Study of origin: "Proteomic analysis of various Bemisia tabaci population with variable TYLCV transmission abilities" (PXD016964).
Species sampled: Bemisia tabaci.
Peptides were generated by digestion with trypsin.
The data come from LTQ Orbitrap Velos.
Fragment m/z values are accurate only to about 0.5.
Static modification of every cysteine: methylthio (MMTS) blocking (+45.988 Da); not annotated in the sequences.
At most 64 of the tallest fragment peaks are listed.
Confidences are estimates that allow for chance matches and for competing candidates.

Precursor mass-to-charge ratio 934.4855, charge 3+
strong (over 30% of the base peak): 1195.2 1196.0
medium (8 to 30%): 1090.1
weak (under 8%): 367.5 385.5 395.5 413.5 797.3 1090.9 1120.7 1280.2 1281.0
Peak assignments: b4 (413.5); y21 3+ (797.3); y19 2+ (1090.1); y21 2+ (1195.2); b22 2+ (1196.0); y23 2+ (1280.2)
Sequence: ELGIPLPAELGYDKPELALRDVFDM (confidence 0.90)
Mods: none | Monoisotopic mass: 2800.4357 Da | Error: -0.4 ppm | Share of listed intensity explained: 93% | Cleavages seen: 4 of 24 | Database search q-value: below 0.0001 | Protein's organism: Bemisia tabaci | Neutral mass: 2800.435 Da | Stretches of unproven order: E1-L2, G3-I4, P5-L6, P7-V22, F23-M25